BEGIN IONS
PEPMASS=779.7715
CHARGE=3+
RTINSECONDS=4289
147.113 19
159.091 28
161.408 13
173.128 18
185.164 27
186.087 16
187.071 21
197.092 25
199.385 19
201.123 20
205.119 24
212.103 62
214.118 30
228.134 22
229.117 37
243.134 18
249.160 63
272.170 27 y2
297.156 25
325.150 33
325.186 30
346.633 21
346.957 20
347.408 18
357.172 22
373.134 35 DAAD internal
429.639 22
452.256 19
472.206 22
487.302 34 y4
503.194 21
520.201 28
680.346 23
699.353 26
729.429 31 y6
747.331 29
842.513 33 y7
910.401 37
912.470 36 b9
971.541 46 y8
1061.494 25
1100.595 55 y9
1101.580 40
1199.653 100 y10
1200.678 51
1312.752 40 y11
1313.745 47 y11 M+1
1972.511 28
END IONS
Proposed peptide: VKVDAADVNLLVEELELSKPR
Match confidence: 0.90
Mods: none
Calculated monoisotopic mass: 2336.2951 Da
Intensity explained: 33%
Backbone bonds with an ion: 9 of 20
Protein: Huntingtin-interacting protein K (MMYC01_200239, A0A175WHH5)
Neutral mass: 2336.293 Da
Order not fixed by the main ion series: V1-N9, E16-L17, S18-K19, P20-R21

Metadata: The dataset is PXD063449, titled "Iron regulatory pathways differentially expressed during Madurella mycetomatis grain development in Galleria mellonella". Sampled organism(s): Madurella mycetomatis. Experimental condition: strain: MM55; material: mycelia; treatment: iron limitation; time: 7 days; medium: iron-deplete yeast nitrogen base with glucose and glutamine, pH 6.5; extract: SDS lysate, FASP tryptic digest. The sample was digested using trypsin. The mass spectrometer used was Q Exactive, with HCD as the fragmentation method.